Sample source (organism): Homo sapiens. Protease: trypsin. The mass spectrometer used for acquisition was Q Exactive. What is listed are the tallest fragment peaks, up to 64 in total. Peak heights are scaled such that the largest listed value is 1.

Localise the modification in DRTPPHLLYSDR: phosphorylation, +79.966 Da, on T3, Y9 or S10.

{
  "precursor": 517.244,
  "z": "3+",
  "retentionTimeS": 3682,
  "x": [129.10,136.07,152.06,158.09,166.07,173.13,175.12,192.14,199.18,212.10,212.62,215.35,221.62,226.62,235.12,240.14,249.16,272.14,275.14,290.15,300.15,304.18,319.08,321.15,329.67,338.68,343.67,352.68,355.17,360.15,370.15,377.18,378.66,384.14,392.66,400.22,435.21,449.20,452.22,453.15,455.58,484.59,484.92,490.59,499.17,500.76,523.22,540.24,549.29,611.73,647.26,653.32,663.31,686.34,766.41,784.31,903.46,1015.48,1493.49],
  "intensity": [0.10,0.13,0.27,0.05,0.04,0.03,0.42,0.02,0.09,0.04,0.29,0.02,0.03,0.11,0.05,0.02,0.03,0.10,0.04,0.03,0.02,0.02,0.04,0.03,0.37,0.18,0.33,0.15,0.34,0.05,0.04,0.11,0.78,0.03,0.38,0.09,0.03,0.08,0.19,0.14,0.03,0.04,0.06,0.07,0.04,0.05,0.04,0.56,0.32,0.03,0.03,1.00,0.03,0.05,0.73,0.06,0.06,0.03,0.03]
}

So it is T3: DRT(+79.97)PPHLLYSDR. y(4) at 540.24, y(5) at 653.32 and y(6) at 766.41 can be explained by T3 but not by Y9. A modification at T3 accounts for y(4) at 540.24, y(5) at 653.32 and y(6) at 766.41, whereas one at S10 does not.

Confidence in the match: confident, 99%
What each peak is: y(5) (653.32) | y(6) (766.41) | y(4) (540.24) | y(1) (175.12) | b(6)++ (392.66) | b(3)-H3PO4 (355.17) | b(6)-H3PO4++ (343.67) | y(9)++ (549.29) | b(4)-H3PO4 (452.22) | b(3) (453.15) | imm Y (136.07) | b(4)-H3PO4++ (226.62) | y(3) (377.18) | b(7)-H3PO4++ (400.22) | b(7)++ (449.20) | precursor-H3PO4+++ isotope (484.92) | y(7) (903.46) | b(6) (784.31) | y(1)-NH3 (158.09) | b(6)-H3PO4 (686.34) | PH internal (235.12) | y(8)++ (500.76) | y(3)-NH3 (360.15) | y(4)-NH3 (523.22) | b(5)-H3PO4++ (275.14) | precursor-H3PO4+++ (484.59) | b(5) (647.26) | b(6)-NH3++ (384.14) | y(2) (290.15)